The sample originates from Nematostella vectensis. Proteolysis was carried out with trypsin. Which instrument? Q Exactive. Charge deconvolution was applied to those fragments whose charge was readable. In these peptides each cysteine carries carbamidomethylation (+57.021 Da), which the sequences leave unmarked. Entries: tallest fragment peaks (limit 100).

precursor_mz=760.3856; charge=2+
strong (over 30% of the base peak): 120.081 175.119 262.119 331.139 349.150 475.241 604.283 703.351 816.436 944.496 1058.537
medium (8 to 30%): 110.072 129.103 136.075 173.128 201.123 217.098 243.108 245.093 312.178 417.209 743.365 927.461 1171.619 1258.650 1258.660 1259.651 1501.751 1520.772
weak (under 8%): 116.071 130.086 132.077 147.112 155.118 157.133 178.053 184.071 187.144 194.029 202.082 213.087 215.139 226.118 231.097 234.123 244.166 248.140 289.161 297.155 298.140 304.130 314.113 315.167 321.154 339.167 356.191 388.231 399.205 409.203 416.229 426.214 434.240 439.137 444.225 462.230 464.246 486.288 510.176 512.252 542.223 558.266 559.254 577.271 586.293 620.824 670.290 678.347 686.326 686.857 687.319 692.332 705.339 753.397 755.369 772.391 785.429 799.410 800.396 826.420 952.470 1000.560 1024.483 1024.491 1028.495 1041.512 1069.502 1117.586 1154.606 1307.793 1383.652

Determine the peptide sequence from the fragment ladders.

With a charge of 2+, the precursor at m/z 760.3856 amounts to 1518.757 Da as a neutral molecule.

y fragments, read from the C-terminus, starting with one water and one proton (19.018):
y1 175.119: +156.101 = R
y2 312.178: +137.059 = H
y3 475.241: +163.063 = Y
y4 604.283: +129.042 = E
y5 703.351: +99.068 = V
y6 816.436: +113.085 = L/I
y7 944.496: +128.060 = Q
y8 1058.537: +114.041 = N
y9 1171.619: +113.082 = L/I
y10 1258.650: +87.031 = S
From the last y ion to the whole peptide (MH+): 261.11 = a gap that fits F + N (order open)

b fragments, read from the N-terminus, starting with one proton (1.007):
b2 262.119: +261.112 = a gap that fits F + N (order open)
b3 349.150: +87.031 = S
b4 462.230: +113.080 = L/I

Together the steps give [gap 261.112]SLNQLVEYHR, with each open stretch written as its mass. L is written for L/I.

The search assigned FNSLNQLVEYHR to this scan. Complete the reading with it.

261.112: FN, 261.111 by calculation
Total: 1518.758 Da calculated, 1518.757 Da from the precursor.

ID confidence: 99%
Fragment ions:
y1	175.119
y2	312.178
y3	475.241
y4	604.283
y5	703.351
y6	816.436
y7	944.496
y8	1058.537
y9	1171.619
y10	1258.650
y11++	686.857
b2	262.119
b3	349.150
b4	462.230
y7-NH3	927.461
y8-NH3	1041.512
y10-H2O++	620.824
b2-NH3	245.093
b3-H2O	331.139
b4-H2O	444.225
b5-H2O	558.266
b5-NH3	559.254
b6-H2O	686.326
b7-H2O	799.410
b7-NH3	800.396
b9-NH3	1028.495
a2	234.123
a3	321.154
a4	434.240
int(SL-CO)	173.128
int(NS-H2O)	184.071
int(SL)	201.123
int(NS)	202.082
int(NQ)	243.108
int(NSL-H2O)	297.155
int(NSL)	315.167
int(LNQ)	356.191
imm H	110.072
imm F	120.081
imm Y	136.075
y10 isotope	1259.651